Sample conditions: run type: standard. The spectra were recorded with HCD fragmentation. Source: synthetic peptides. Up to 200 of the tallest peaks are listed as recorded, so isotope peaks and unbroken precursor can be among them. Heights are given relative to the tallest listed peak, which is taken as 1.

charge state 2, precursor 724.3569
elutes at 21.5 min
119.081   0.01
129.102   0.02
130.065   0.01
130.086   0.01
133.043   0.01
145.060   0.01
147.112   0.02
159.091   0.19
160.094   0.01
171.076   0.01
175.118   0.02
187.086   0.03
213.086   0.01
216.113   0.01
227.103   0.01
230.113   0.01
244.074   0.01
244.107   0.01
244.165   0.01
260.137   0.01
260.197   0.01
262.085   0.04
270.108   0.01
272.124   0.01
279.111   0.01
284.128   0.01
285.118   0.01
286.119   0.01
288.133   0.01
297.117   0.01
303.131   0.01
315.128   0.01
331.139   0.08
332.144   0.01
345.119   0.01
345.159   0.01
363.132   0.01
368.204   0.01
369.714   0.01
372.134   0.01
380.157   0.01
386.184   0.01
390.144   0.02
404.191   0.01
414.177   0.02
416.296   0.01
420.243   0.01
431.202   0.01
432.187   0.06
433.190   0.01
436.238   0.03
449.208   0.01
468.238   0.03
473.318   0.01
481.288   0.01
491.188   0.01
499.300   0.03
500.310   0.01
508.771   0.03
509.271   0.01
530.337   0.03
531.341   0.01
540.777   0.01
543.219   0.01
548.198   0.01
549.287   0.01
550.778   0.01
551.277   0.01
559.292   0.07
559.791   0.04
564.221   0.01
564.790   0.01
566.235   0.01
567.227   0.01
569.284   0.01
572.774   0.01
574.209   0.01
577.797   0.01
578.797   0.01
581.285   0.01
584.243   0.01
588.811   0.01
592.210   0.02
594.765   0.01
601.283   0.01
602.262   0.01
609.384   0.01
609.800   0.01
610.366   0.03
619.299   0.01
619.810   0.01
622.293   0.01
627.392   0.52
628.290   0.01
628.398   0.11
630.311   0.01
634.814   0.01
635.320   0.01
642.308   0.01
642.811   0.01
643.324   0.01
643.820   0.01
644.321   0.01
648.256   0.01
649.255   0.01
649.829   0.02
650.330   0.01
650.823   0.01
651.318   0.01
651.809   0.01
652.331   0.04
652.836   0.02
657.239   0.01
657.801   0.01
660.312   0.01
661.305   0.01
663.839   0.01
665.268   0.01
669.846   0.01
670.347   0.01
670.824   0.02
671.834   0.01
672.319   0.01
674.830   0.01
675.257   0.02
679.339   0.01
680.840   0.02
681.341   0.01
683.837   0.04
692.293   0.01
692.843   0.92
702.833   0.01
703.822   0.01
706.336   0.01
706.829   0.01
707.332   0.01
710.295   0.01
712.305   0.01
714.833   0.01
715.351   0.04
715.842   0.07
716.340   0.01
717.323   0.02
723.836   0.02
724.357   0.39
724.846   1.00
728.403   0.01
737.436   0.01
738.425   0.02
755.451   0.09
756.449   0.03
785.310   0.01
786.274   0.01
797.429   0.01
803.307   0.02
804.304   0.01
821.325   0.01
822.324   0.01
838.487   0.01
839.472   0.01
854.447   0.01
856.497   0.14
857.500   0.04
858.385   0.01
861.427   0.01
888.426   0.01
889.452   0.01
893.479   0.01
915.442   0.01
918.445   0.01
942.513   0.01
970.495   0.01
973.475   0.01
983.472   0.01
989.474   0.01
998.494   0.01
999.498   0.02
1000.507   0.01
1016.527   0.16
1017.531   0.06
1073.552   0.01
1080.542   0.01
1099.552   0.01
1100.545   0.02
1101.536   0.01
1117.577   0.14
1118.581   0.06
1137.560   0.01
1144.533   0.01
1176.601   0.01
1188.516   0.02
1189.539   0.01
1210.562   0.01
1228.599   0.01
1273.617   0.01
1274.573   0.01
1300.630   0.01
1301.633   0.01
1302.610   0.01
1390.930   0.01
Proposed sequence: SGWTC(+57.02)TQPGGRIK
Confidence: very high, 99%
Intensity explained: 50% | Backbone bonds with an ion: 12 of 12
Peaks accounted for: y1 at 147.11, y2 at 260.20, y3 at 416.30, y4 at 473.32, y5 at 530.34, y6 at 627.39, y7 at 755.45, y8 at 856.50, y9 at 1016.53, y9²⁺ at 508.77, y10 at 1117.58, y10²⁺ at 559.29, y11²⁺ at 652.33, y12²⁺ at 680.84, b2 at 145.06, b3 at 331.14, b4 at 432.19, b7 at 821.33, b11 at 1188.52, b11²⁺ at 594.77, y1-H2O at 129.10, y1-NH3 at 130.09, y6-NH3 at 610.37, y7-NH3 at 738.43, y7-NH3²⁺ at 369.71, y8-H2O at 838.49, y8-NH3 at 839.47, y8-NH3²⁺ at 420.24, y9-NH3 at 999.50, y10-NH3 at 1100.55, y10-NH3²⁺ at 550.78, y11-H2O²⁺ at 643.32, y11-NH3²⁺ at 643.82, b4-H2O at 414.18, b5-H2O at 574.21, b6-H2O at 675.26, b7-H2O at 803.31, a4 at 404.19, prec-H2O²⁺ at 715.35, prec-NH3²⁺ at 715.84, prec²⁺ at 724.36, GW-CO internal at 216.11, TQ internal at 230.11, TC(+57.02)-H2O internal at 244.07, GW internal at 244.11, WT-CO internal at 260.14, TC(+57.02) internal at 262.09, WT internal at 288.13, TC(+57.02)T-H2O internal at 345.12, TC(+57.02)T internal at 363.13, PGGR internal at 368.20, C(+57.02)TQ-H2O internal at 372.13, C(+57.02)TQ internal at 390.14, PGGRI internal at 481.29, TC(+57.02)TQ internal at 491.19, Imm-C(cam) at 133.04, Imm-W at 159.09, Imm-W 13C at 160.09, b3 13C at 332.14, b4 13C at 433.19, y9²⁺ 13C at 509.27, y5 13C at 531.34, y10-NH3²⁺ 13C at 551.28, y10²⁺ 13C at 559.79, y6 13C at 628.40, y11-NH3²⁺ 13C at 644.32, y11²⁺ 13C at 652.84, y12²⁺ 13C at 681.34, prec-NH3²⁺ 13C at 716.34, y7 13C at 756.45, b7-H2O 13C at 804.30, b7 13C at 822.32, y8 13C at 857.50, y9-NH3 13C at 1000.51, y9 13C at 1017.53, y10 13C at 1118.58